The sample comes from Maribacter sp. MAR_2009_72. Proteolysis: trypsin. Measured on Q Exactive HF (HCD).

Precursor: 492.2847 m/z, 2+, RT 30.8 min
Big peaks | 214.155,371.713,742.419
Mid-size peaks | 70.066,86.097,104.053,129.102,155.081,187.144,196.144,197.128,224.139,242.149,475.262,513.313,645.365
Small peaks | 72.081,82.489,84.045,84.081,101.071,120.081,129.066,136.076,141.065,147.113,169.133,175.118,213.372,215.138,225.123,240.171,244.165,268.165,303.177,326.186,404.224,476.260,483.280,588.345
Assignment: QLPGIATQR
Conf.: 0.99
Next best: none close
Chemical formula: C42H74N14O13
Precursor mass error: -1.1 ppm
Intensity explained: 67%
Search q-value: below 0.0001
Peaks accounted for: 70.066 (imm(P)); 84.045 (imm(Q-NH3)); 86.097 (imm(L/I)); 101.071 (a1); 155.081 (internal-PG); 175.118 (y1); 214.155 (a2); 224.139 (b2-H2O); 225.123 (b2-NH3); 242.149 (b2); 268.165 (internal-LPG); 303.177 (y2); 371.713 (y7++); 404.224 (y3); 475.262 (y4); 483.280 (precursor-H2O++); 588.345 (y5); 645.365 (y6); 742.419 (y7)